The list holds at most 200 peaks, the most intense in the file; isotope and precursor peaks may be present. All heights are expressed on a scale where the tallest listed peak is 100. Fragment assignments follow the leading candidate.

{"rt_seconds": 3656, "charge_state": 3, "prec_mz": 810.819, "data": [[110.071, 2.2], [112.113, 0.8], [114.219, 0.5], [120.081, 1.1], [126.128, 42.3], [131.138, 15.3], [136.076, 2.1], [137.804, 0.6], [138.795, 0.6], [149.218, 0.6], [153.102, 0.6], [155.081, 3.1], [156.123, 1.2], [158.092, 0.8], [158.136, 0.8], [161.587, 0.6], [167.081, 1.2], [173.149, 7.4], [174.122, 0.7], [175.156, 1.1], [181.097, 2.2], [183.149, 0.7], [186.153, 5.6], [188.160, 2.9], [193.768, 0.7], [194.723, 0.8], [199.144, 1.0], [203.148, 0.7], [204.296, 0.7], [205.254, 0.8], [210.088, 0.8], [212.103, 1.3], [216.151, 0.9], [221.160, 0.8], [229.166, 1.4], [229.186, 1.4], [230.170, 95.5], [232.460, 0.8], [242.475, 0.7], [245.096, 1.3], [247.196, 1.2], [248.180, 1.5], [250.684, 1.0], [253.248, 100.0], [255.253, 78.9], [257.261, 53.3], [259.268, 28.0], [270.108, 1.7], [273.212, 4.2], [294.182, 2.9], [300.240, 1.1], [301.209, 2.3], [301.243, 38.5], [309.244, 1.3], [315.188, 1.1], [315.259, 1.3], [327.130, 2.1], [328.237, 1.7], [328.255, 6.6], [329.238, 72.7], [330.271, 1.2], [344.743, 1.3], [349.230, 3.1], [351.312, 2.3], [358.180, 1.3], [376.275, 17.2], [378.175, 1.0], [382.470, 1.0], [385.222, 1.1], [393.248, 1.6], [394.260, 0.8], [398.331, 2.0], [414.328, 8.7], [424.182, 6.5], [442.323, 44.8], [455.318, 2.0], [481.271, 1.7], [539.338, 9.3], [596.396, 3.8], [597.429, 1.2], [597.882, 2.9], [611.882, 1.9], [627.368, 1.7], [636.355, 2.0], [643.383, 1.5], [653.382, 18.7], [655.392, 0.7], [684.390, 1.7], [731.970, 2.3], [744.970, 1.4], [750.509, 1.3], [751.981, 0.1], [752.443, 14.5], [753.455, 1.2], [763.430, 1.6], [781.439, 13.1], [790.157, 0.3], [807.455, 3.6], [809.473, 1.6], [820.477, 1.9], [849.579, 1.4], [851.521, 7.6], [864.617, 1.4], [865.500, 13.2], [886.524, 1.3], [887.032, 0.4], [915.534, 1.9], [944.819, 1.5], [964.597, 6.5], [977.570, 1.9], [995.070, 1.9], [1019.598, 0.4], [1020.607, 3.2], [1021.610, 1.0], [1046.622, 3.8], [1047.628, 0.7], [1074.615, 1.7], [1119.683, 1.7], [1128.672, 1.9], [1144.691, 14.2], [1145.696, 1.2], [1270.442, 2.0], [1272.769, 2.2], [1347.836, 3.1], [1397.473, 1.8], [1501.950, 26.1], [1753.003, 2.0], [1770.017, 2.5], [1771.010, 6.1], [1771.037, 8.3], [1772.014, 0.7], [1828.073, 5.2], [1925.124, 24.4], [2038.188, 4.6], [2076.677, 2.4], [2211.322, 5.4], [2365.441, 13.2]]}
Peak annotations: 376.275 -> y1, 539.338 -> y2, 653.382 -> y3, 752.443 -> y4, 851.521 -> y5, 964.597 -> y6, 995.070 -> y14^2, 329.238 -> b1, 442.323 -> b2, 596.396 -> b4, 865.500 -> b7, 611.882 -> b8^2, 636.355 -> y3-17, 1144.691 -> y8-64, 1501.950 -> y9-64, 1828.073 -> y13-64, 1925.124 -> y14-64, 301.243 -> a1, 414.328 -> a2, 212.103 -> internal-GPG, 270.108 -> internal-PGD, 327.130 -> internal-GPGD, 358.180 -> internal-PM(+15.99)I, 424.182 -> internal-PGPGD, 627.368 -> internal-PGDK(+229.16), 781.439 -> internal-PGPGDK(+229.16), 136.076 -> immonium Y, 230.170 -> cleaved tag, 126.128 -> reporter, 131.138 -> reporter, 1145.696 -> y8-64 M+1
Candidate sequences:
#1 (+229.16)-VIPGPGDK(+229.16)PM(+15.99)IVVNYK(+229.16): confident, 99%
Formula: C104[13C]12H191N22[15N]3O28S | Calculated monoisotopic mass: 2429.4325 Da | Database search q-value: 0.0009 | Protein: Heat shock cognate 70 kDa protein 2 (KIW84_075943, A0A9D4VXS2) | Protein's organism: Pisum sativum | Neutral mass: 2429.435 Da

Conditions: Taxonomy: Lathyrus oleraceus subsp. oleraceus. For digestion, trypsin was used. Data were collected on Q Exactive.